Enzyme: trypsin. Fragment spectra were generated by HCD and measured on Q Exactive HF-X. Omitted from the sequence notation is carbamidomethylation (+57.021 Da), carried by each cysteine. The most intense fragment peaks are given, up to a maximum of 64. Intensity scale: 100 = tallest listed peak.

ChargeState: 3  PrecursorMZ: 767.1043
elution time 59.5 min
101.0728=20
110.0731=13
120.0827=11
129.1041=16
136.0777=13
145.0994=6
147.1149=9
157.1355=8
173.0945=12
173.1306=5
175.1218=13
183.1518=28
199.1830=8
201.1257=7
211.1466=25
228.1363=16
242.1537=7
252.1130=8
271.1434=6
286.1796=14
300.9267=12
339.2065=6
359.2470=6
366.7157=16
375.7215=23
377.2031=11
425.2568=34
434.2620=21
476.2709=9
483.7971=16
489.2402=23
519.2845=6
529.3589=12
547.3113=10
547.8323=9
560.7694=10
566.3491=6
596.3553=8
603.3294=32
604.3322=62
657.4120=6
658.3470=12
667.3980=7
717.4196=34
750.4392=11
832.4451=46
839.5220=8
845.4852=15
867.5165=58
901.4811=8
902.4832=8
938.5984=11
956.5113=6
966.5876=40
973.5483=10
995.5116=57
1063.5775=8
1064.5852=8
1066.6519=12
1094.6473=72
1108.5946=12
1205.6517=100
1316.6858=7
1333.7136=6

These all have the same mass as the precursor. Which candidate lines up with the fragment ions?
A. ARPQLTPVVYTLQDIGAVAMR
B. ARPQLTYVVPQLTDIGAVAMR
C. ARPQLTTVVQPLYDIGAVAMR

Result: C, ARPQLTTVVQPLYDIGAVAMR. Looking at matched b and y ions, we get 9 for A, 9 for B and 20 for C.

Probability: 99%
Fragment assignments: 101.07 [immonium Q], 136.08 [immonium Y], 173.13 [int. TV-CO], 175.12 [y1], 183.15 [int. PL-CO], 201.13 [int. TV], 211.15 [int. PL], 228.14 [int. VQ], 242.15 [int. QL], 339.21 [int. PQL], 375.72 [b7-H2O^2], 377.20 [y3], 425.26 [b8-H2O^2], 434.26 [b8^2], 476.27 [y4], 483.80 [b9^2], 489.24 [int. PLYD], 547.31 [y5], 547.83 [b10^2], 566.35 [b5], 596.36 [b11^2], 603.33 [y11^2], 604.33 [y6], 667.40 [b6], 717.42 [y7], 750.44 [b7-H2O], 832.45 [y8], 839.52 [a8], 867.52 [b8], 966.59 [b9], 995.51 [y9], 1066.65 [a10], 1094.65 [b10], 1108.59 [y10], 1205.65 [y11], 1316.69 [y12-NH3], 1333.71 [y12]